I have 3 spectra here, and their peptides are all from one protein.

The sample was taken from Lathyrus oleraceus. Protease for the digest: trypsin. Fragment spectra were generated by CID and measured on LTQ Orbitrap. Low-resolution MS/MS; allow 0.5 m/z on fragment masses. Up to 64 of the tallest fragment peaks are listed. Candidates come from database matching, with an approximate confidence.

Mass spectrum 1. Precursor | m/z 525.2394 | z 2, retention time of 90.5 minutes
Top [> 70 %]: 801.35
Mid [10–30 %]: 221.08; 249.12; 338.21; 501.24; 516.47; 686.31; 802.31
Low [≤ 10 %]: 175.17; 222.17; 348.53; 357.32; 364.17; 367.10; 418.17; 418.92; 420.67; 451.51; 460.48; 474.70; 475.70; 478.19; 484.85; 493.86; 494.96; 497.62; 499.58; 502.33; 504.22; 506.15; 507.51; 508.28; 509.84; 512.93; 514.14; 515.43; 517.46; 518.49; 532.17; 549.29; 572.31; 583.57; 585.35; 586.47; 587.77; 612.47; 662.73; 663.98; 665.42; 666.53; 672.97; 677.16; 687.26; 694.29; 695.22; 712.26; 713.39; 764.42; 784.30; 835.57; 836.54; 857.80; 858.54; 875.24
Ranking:
1. TFDNAYYR (99%)
Identified fragments: y1 = 175.17, a2 = 221.08, b2 = 249.12, y2 = 338.21, b3 = 364.17, y7 2+ = 474.70, b4 = 478.19, y3 = 501.24, y3 iso1 = 502.33, p-H2O 2+ = 516.47, b5-NH3 = 532.17, b5 = 549.29, y4 = 572.31, y5 = 686.31, y5 iso1 = 687.26, b6-H2O = 694.29, b6-NH3 = 695.22, b6 = 712.26, y6-NH3 = 784.30, y6 = 801.35, y6 iso1 = 802.31

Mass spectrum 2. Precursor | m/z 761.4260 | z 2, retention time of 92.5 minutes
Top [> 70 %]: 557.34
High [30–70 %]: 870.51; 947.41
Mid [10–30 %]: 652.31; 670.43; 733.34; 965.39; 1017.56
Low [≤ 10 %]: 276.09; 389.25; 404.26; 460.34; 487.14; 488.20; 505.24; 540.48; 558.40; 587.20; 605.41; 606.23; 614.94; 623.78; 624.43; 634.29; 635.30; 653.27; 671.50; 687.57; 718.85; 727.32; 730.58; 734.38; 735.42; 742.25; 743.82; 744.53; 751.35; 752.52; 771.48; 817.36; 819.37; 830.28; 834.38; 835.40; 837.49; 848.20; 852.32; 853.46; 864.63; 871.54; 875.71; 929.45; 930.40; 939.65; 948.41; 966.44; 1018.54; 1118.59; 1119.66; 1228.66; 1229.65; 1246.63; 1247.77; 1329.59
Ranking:
1. FQQTFVTIPATLR (99%)
Identified fragments: b2 = 276.09, y3 = 389.25, b3 = 404.26, b4 = 505.24, y5 = 557.34, y5 iso1 = 558.40, y11-H2O 2+ = 614.94, y11 2+ = 623.78, b5-H2O = 634.29, b5 = 652.31, y6 = 670.43, y6 iso1 = 671.50, b6-H2O = 733.34, b6 = 751.35, y7 = 771.48, b7-H2O = 834.38, b7 = 852.32, y8 = 870.51, y8 iso1 = 871.54, b8-H2O = 947.41, b8 = 965.39, b8 iso1 = 966.44, y9 = 1017.56, y9 iso1 = 1018.54, y10 = 1118.59, y10 iso1 = 1119.66, y11-H2O = 1228.66, y11 = 1246.63, y11 iso1 = 1247.77

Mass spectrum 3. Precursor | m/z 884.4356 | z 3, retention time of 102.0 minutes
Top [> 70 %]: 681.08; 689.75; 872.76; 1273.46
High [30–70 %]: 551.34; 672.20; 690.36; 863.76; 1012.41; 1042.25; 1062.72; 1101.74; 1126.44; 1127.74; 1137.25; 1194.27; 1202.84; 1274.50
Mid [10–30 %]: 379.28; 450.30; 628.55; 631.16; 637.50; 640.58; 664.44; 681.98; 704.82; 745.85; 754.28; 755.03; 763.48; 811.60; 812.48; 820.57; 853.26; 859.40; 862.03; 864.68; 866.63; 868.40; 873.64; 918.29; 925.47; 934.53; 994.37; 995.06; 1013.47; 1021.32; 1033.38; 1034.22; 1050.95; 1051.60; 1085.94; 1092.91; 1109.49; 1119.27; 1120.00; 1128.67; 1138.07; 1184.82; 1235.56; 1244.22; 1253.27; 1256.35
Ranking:
1. SRATVNSFASSGNVFNSNFITAMTK (99%)
Identified fragments: y3 = 379.28, y4 = 450.30, y5 = 551.34, y11 2+ = 637.50, b13 2+ = 640.58, y6 = 664.44, b14 2+ = 689.75, b15 2+ or y14-H2O 2+ = 763.48, b16-H2O 2+ or y7 = 811.60, b16 2+ = 820.57, y16 2+ = 859.40, b17 2+ = 863.76, y8 = 925.47, b9 = 934.53, b19 2+ or y9-H2O = 994.37, y9 = 1012.41, y9 iso1 = 1013.47, b10 = 1021.32, b20 2+ = 1050.95, b21 2+ = 1101.74, y10-NH3 or y21-H2O 2+ = 1109.49, y10 = 1126.44, b22 2+ = 1137.25, b23 2+ = 1202.84, b24-H2O 2+ = 1244.22, b24 2+ = 1253.27, y11 = 1273.46, y11 iso1 = 1274.50

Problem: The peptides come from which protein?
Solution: Peroxidase (KIW84_042540, A0A9D4XB92, Pisum sativum).

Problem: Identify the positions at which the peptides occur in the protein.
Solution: FQQTFVTIPATLR (57-69), TFDNAYYR (261-268), SRATVNSFASSGNVFNSNFITAMTK (289-313).

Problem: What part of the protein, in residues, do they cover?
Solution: 14%, that is 46 of 334 residues.